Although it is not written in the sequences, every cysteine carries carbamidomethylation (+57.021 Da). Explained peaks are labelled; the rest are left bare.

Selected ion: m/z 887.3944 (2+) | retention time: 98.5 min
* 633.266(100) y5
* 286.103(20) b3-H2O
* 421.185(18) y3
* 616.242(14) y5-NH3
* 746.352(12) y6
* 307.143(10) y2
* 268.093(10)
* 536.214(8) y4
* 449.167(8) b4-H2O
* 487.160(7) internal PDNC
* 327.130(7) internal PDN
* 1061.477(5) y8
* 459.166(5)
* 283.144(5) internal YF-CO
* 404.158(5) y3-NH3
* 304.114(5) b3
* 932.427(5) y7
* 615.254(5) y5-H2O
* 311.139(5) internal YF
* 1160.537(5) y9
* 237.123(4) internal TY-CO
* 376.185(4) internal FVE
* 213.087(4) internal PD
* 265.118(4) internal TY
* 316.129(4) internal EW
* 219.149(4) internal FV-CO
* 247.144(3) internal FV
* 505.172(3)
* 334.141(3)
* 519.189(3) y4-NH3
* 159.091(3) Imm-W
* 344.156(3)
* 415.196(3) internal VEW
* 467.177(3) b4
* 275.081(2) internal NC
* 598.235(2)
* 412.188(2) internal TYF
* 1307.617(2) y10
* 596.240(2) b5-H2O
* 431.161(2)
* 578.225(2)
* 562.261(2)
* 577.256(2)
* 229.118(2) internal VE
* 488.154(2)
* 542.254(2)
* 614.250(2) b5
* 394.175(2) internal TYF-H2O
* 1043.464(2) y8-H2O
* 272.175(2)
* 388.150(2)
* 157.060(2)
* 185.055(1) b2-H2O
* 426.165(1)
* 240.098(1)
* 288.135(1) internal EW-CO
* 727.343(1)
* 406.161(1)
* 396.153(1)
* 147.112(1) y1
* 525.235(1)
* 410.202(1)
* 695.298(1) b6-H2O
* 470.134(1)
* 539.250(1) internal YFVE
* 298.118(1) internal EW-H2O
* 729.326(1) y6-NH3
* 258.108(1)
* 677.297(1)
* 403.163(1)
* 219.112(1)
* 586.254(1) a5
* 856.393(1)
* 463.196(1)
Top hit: N[Deamidated]STYFVEWIPDNCK
ID confidence: 0.99
Also possible: -
Modified residues: deamidation on N1; Molecular formula: C80H112N18O26S; Monoisotopic mass: 1772.7716 Da; Precursor error: +1.5 ppm; Bonds covered: 11 of 13; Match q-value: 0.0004; Measured neutral mass: 1772.774 Da; Order taken from the database: N1-T3

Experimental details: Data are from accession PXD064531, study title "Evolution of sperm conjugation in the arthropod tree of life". Recorded for this sample: organism: Cuerna striata; material: spermatostyles (pooled from several males); extract: SDS-PAGE gel slice, in-gel tryptic digest; fraction: gel slice 2. Peptides were produced with trypsin as the protease. The measurements were made on Orbitrap Fusion Lumos.